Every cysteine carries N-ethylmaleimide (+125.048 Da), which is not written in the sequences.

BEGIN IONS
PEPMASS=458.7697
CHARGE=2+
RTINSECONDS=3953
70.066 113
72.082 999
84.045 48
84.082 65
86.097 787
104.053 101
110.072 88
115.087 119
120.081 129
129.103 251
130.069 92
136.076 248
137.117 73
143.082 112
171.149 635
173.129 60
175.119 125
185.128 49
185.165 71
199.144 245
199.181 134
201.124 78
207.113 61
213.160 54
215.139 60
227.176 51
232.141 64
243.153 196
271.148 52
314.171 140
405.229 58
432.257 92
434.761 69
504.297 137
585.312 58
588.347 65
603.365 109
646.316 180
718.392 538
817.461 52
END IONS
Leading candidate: VVDVVVMR
Reliability: 99%
Could also be: nothing close
Bond coverage: 6 of 7
Protein match: Ribonucleoprotein RB97D (Rb97D, Q02926)
Location: 58-65
Protein's organism: Drosophila melanogaster
Measured neutral mass: 915.525 Da
Residues whose order the peaks leave open: V6-M7
What each peak is:
mz,ion
72.082,imm(V)
171.149,a2
718.392,y6
199.144,b2
314.171,b3
504.297,y4
175.119,y1
603.365,y5
104.053,imm(M)
405.229,y3
817.461,y7

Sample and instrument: Sample source (organism): Drosophila melanogaster. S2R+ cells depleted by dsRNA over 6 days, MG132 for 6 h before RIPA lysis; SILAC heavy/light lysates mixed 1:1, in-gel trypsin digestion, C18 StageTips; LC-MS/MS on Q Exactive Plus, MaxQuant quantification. Sample conditions: strain: S2R+; material: cells; silac mix: Hakai knockdown (heavy) vs lacZ control knockdown (light), forward. Proteolysis: trypsin. These are HCD spectra acquired on Q Exactive Plus.